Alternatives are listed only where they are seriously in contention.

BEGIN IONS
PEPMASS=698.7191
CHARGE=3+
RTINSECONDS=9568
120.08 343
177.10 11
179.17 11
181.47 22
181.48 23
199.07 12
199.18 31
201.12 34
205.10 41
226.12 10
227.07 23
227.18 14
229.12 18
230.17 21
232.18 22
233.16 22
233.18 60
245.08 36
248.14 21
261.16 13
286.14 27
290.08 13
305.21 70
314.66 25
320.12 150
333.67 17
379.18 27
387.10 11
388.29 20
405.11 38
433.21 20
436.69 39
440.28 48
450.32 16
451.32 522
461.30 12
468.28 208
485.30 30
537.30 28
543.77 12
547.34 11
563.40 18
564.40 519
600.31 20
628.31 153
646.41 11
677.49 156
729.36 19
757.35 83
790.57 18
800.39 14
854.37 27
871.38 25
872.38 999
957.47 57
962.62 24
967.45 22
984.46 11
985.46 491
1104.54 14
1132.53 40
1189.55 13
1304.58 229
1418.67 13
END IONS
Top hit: (+304.21)-YC(+57.02)EDLFGDLLLK(+304.21) (0.99)
PTMs: a TMTpro tag on the N-terminus, carbamidomethylation on C2 and a TMTpro tag on K12; Chemical formula: C84[13C]14H154N16[15N]4O27S; Theoretical neutral mass: 2093.1364 Da; Error: -0.4 ppm; Matched intensity: 90%; Bond coverage: 11 of 11; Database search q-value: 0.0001; Observed mass: 2093.135 Da; Stretches of unproven order: none
Identified fragments:
Imm-F	120.08
internal FG-CO	177.10
internal LL-CO	199.18
internal DL-CO	201.12
internal FG	205.10
internal ED-H2O	227.07
internal LL	227.18
internal DL	229.12
internal LF-CO	233.16
internal ED	245.08
internal LF	261.16
internal GDL	286.14
internal C(+57.02)E	290.08
tag ion	305.21
internal FGD	320.12
internal C(+57.02)ED-H2O	387.10
internal C(+57.02)ED	405.11
internal DLFG	433.21
a1+	440.28
y1+	451.32
b1+	468.28
y2+	564.40
a2+	600.31
b2+	628.31
y3+	677.49
a3+	729.36
b3+	757.35
y4+	790.57
b4-H2O+	854.37
b4+	872.38
a5+	957.47
y6+	962.62
b5-H2O+	967.45
b5+	985.46
a6+	1104.54
b6+	1132.53
b7+	1189.55
b8+	1304.58

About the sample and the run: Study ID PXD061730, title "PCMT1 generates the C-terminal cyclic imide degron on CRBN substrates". Organisms in this study: Homo sapiens and Mus musculus. Experimental condition: run type: fraction series; material: hippocampus; tmt channels: wild type and Crbn knockout mice (4 each); fraction: 14. Proteins were proteolysed with trypsin. Instrument: Orbitrap Eclipse; fragmentation: HCD.